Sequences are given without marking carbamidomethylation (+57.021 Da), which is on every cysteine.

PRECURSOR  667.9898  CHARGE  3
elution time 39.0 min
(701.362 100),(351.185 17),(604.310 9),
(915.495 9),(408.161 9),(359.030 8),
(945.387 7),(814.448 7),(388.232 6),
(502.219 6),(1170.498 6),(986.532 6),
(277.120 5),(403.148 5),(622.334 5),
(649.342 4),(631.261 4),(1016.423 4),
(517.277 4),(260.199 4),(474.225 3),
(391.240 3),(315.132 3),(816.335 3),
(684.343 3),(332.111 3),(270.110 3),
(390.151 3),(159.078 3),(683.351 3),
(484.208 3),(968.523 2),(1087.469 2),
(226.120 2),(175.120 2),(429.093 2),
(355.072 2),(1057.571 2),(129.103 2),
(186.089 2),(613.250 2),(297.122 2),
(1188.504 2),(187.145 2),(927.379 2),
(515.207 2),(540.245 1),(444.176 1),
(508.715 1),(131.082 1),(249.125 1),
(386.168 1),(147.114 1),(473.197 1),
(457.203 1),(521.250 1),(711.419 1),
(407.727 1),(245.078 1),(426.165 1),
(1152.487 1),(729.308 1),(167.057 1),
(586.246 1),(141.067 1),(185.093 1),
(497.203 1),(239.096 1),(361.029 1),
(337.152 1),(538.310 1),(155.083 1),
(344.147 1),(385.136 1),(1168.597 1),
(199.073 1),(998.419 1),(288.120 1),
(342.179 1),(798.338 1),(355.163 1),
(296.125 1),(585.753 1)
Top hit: ASEDVEGQEAATLPSEGGVR (high, 99%)
Elemental formula: C81H132N24O35 | Error: +9.4 ppm | Bonds covered: 15 of 19 | Protein match: CD2 antigen cytoplasmic tail-binding protein 2 (CD2BP2, O95400) | Species: Homo sapiens
Peak assignments:
* 131.082 = a2
* 141.067 = b2-H2O
* 159.078 = b2
* 175.120 = y1
* 185.093 = int. PS
* 186.089 = int. GQ
* 245.078 = int. ED
* 270.110 = b3-H2O
* 288.120 = b3
* 297.122 = int. EGQ-H2O
* 315.132 = int. EGQ
* 332.111 = int. SED
* 342.179 = y7-H2O(2+)
* 344.147 = int. EDV
* 351.185 = y7(2+)
* 385.136 = b4-H2O
* 386.168 = int. GQEA
* 388.232 = y4
* 403.148 = b4
* 407.727 = y8(2+)
* 444.176 = int. EGQE
* 474.225 = a5
* 484.208 = b5-H2O
* 502.219 = b5
* 517.277 = y5
* 604.310 = y6
* 613.250 = b6-H2O
* 631.261 = b6
* 683.351 = y7-H2O
* 701.362 = y7
* 798.338 = b8-H2O
* 814.448 = y8
* 816.335 = b8
* 915.495 = y9
* 927.379 = b9-H2O
* 945.387 = b9
* 968.523 = y10-H2O
* 986.532 = y10
* 998.419 = b10-H2O
* 1016.423 = b10
* 1057.571 = y11
* 1087.469 = b11
* 1168.597 = y12-H2O
* 1170.498 = b12-H2O
* 1188.504 = b12

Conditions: The sample is from Homo sapiens. Fragmented by HCD.